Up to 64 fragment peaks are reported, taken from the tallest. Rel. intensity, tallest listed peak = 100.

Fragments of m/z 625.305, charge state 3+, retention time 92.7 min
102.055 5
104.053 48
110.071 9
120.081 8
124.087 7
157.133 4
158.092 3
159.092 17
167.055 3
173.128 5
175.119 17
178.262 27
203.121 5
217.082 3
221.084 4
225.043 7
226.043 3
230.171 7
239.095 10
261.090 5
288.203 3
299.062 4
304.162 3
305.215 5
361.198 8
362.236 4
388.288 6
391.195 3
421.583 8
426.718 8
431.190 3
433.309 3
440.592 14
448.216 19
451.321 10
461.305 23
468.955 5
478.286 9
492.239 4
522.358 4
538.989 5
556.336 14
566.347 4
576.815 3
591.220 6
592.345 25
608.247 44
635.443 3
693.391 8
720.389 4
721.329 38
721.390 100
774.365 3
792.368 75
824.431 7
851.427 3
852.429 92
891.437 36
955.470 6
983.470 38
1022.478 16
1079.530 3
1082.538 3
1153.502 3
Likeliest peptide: [+304.2071]-GVMEMMVALC[+57.0215]GSER
P(correct): 99%
Modified residues: a TMTpro tag on the N-terminus and carbamidomethylation on C10
Chemical formula: C70[13C]7H133N19[15N]2O24S4
Calculated mass: 1872.8891 Da
Bond coverage: 13 of 13
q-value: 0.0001
Protein's organism: Mus musculus
Fragment matches: 175.119 = y1, 304.162 = y2, 391.195 = y3, 448.216 = y4, 608.247 = y5, 721.329 = y6, 792.368 = y7, 891.437 = y8, 1022.478 = y9, 362.236 = b1, 461.305 = b2, 592.345 = b3, 721.390 = b4, 852.429 = b5, 983.470 = b6, 1082.538 = b7, 158.092 = y1-NH3, 431.190 = y4-NH3, 591.220 = y5-NH3, 774.365 = y7-H2O, 433.309 = a2, 693.391 = a4, 824.431 = a5, 955.470 = a6, 217.082 = internal SE, 261.090 = internal ME, 102.055 = imm. E, 104.053 = imm. M, 305.215 = cleaved tag

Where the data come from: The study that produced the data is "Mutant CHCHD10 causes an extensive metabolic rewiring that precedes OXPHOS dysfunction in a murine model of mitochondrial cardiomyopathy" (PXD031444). The sample under study is from Mus musculus. The sample: material: heart. Protease used: trypsin. Tandem mass spectra were obtained on Orbitrap Fusion Lumos by means of HCD fragmentation.